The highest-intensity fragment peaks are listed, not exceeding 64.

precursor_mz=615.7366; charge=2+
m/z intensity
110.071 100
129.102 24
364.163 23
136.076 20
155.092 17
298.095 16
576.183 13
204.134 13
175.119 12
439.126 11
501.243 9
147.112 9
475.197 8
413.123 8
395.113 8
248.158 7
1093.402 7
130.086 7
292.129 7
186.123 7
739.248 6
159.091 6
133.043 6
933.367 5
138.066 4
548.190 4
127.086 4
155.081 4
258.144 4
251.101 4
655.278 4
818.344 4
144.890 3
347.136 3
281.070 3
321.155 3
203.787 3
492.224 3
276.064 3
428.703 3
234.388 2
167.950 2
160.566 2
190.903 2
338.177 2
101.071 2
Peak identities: 101.071 is imm(Q) | 110.071 is imm(H) | 129.102 is y(1)-H2O | 130.086 is y(1)-NH3 | 133.043 is imm(C(cam)) | 136.076 is imm(Y) | 147.112 is y(1) | 186.123 is y(2)-H2O | 204.134 is y(2) | 276.064 is internal C(cam)D | 292.129 is internal YQ | 298.095 is b(2) | 347.136 is y(3)-NH3 | 364.163 is y(3) | 395.113 is b(3)-H2O | 413.123 is b(3) | 439.126 is internal C(cam)DY | 475.197 is y(4)-NH3 | 492.224 is y(4) | 548.190 is a(4) | 576.183 is b(4) | 655.278 is y(5) | 739.248 is b(5) | 818.344 is y(6) | 933.367 is y(7) | 1093.402 is y(8)
Suggested sequence: HC(cam)DYYQC(cam)GK
Match confidence: 99%
Next best: none
Modifications: carbamidomethylation on C2 and carbamidomethylation on C7 | Calculated mass: 1229.4594 Da | Mass error: -0.6 ppm | Intensity explained: 76% | Neutral mass: 1229.459 Da | Stretches of unproven order: none

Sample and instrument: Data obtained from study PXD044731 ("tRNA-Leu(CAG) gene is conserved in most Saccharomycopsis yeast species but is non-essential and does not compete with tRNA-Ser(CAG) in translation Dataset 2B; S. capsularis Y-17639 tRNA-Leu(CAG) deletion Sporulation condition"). Species: Saccharomycopsis capsularis. Conditions of this sample: strain: NRRL Y-17639; genotype: tRNA-Leu(CAG) deletion; material: cells; treatment: sporulation condition; medium: YM agar; time: 24 days at 25 °C. The sample was digested using trypsin. The measurements were made on Q Exactive. These are deconvoluted peaks, so an ion of higher charge, the precursor included, can appear at its 1+ m/z.